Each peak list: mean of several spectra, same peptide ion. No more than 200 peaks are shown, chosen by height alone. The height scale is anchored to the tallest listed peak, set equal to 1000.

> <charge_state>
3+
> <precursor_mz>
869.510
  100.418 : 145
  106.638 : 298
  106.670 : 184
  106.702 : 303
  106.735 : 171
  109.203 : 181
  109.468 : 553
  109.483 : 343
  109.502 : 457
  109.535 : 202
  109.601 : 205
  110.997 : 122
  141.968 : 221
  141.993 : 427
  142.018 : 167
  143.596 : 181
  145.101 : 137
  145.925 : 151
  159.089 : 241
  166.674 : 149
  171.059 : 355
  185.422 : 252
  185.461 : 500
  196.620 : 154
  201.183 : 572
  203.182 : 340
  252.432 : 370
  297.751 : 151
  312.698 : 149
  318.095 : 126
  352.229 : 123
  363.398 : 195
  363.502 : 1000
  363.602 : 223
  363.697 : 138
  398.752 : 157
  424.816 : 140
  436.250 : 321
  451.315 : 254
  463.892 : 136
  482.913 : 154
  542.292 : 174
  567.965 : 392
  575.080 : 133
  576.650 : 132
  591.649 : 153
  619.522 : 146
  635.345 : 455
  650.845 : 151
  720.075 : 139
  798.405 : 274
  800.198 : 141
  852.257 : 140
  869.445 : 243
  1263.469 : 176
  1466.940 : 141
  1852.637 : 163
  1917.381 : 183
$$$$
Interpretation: (itraq8)-MAQYAAELWELLK(itraq8)K(itraq8)
Certainty: high, 90%
Monoisotopic mass: 2605.5070 Da
Explained intensity: 11%
Cleavages seen: 4 of 13
From protein: Ferredoxin--NADP reductase, leaf isozyme 2, chloroplastic (LFNR2, Q8W493)
Location: 306-319
Order not fixed by the main ion series: A2-Q3, A5-K13
Peak annotations: y1 +K(itraq8) (451.315); b1 +(itraq8)-M (436.250); b3 +AQ (635.345); b4 +Y (798.405); imm. W (159.089)

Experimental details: This one is from Arabidopsis thaliana. Method used for fragmentation: HCD.